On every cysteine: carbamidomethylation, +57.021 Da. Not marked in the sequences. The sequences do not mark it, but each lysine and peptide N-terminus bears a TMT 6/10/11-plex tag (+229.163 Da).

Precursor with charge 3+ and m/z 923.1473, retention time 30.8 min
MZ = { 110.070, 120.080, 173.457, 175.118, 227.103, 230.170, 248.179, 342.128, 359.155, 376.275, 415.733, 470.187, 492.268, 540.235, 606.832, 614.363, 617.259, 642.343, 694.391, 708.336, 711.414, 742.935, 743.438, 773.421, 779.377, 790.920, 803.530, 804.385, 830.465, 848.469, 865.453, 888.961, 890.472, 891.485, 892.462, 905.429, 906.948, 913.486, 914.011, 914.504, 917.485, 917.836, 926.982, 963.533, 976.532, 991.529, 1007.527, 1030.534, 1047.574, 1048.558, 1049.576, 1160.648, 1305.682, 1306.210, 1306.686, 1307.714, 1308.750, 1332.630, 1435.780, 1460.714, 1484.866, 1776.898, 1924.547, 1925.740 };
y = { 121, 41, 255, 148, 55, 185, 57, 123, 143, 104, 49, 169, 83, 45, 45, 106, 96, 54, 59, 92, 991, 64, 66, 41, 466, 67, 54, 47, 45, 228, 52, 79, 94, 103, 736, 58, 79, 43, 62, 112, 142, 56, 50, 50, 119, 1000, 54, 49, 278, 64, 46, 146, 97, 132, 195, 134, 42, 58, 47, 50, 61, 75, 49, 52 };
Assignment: FDESALVPEDQFLAQHPGPATIR
Conf.: secure, 99%
PTMs: only the fixed ones | Molecular formula: C122[13C]4H192N31[15N]O38 | Calculated monoisotopic mass: 2766.4180 Da | Mass error: +0.8 ppm | Intensity explained: 70% | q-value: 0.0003 | Residues whose order the peaks leave open: F1-D2, E3-S4, P8-D10, G18-I22
Fragment ions:
Imm-H 110.07
Imm-F 120.08
y1 175.12
int PE 227.10
intact tag 230.17
int PED 342.13
y8-H2O 2+ 415.73
int PEDQ 470.19
b2 492.27
y6 614.36
int PEDQF 617.26
y7-NH3 694.39
b4 708.34
y7 711.41
b5 779.38
y8-H2O 830.47
y8 848.47
y16 2+ 888.96
b6 892.46
p-NH3 3+ 917.49
a7 963.53
y9 976.53
b7 991.53
y19 2+ 1030.53
y10 1047.57
y11 1160.65
y12 1307.71
b10 1332.63
y13 1435.78
b11 1460.71
y16 1776.90

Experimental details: The sample was obtained from Arabidopsis thaliana. Experimental condition: material: seedling. Proteolysis: trypsin. Recorded with HCD fragmentation (instrument: Q Exactive).